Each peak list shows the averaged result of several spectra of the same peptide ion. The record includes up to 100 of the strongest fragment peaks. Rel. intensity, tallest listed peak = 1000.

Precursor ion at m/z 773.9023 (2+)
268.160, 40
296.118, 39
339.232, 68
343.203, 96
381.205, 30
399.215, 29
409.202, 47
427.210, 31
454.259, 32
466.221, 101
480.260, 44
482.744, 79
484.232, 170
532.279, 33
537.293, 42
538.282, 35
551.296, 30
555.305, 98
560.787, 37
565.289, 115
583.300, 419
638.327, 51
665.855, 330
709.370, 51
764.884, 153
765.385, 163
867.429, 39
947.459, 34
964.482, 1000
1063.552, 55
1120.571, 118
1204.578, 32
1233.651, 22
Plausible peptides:
* ESPLGVPTQSAHPAR (99%)
PTMs: none | Chemical formula: C66H107N21O22 | Theoretical neutral mass: 1545.7900 Da | Intensity explained: 94% | Bond coverage: 11 of 14 | Residues whose order the peaks leave open: T8-Q9, P13-R15
Fragment matches:
343.203 → y3
480.260 → y4
551.296 → y5
638.327 → y6
867.429 → y8
964.482 → y9
482.744 → y9^2+
1063.552 → y10
532.279 → y10^2+
1120.571 → y11
560.787 → y11^2+
1233.651 → y12
665.855 → y13^2+
709.370 → y14^2+
427.210 → b4
484.232 → b5
583.300 → b6
1204.578 → b12
947.459 → y9-NH3
296.118 → b3-H2O
409.202 → b4-H2O
466.221 → b5-H2O
565.289 → b6-H2O
399.215 → a4
555.305 → a6
764.884 → precursor-H2O^2+
268.160 → internal PLG
765.385 → precursor-H2O^2+ isotope

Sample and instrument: The biological material was derived from Zea mays. Tandem mass spectra were obtained by CID.